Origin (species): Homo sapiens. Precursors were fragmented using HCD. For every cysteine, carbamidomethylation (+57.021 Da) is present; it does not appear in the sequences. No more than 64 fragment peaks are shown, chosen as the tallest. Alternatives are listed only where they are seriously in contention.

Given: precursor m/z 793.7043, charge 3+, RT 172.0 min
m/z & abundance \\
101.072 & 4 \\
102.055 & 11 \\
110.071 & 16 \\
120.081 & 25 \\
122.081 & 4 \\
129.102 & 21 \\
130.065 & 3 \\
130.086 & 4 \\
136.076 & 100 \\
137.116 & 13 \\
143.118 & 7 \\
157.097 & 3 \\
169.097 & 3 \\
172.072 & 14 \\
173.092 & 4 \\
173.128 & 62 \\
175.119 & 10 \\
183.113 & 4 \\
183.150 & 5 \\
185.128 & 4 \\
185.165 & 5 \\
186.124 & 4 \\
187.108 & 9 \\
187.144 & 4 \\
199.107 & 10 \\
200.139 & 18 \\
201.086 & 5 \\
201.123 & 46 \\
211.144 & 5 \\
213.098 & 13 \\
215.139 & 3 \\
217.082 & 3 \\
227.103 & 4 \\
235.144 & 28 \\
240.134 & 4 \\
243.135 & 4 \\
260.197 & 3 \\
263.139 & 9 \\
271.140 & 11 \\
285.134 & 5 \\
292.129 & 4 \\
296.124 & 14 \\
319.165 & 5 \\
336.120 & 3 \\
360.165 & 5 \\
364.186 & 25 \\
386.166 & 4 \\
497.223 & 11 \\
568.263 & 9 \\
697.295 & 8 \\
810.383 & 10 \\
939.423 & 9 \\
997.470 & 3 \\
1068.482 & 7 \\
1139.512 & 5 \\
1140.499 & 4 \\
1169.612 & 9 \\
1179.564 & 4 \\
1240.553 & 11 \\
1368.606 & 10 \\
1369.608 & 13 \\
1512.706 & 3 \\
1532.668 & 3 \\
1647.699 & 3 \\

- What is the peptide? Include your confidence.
    SIYVGNVDYGATAEELEAHFHG (almost certain, 99%)

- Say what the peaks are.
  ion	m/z
immonium E	102.055
immonium H	110.071
immonium F	120.081
internal-VG-CO	129.102
immonium Y	136.076
internal-VG	157.097
internal-GN	172.072
internal-AT	173.092
a2	173.128
b2-H2O	183.113
internal-AE	201.086
b2	201.123
y2	213.098
internal-EL-CO	215.139
internal-YV-CO	235.144
internal-EL	243.135
internal-YV	263.139
internal-VGN	271.140
internal-HF	285.134
internal-YGA	292.129
internal-DYG	336.120
y3	360.165
b3	364.186
internal-GNVD	386.166
y4	497.223
y5	568.263
y6	697.295
y7	810.383
y8	939.423
b10	1068.482
y10	1139.512
y11	1240.553
y13	1368.606
y13 iso1	1369.608

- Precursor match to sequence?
  The error is +4.0 ppm relative to the theoretical m/z of 793.7011.

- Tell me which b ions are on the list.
  b2, b3 and b10.

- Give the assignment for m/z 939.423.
  m/z 939.423 corresponds to y8, i.e. the last 8 residues (ELEAHFHG), charge 1+.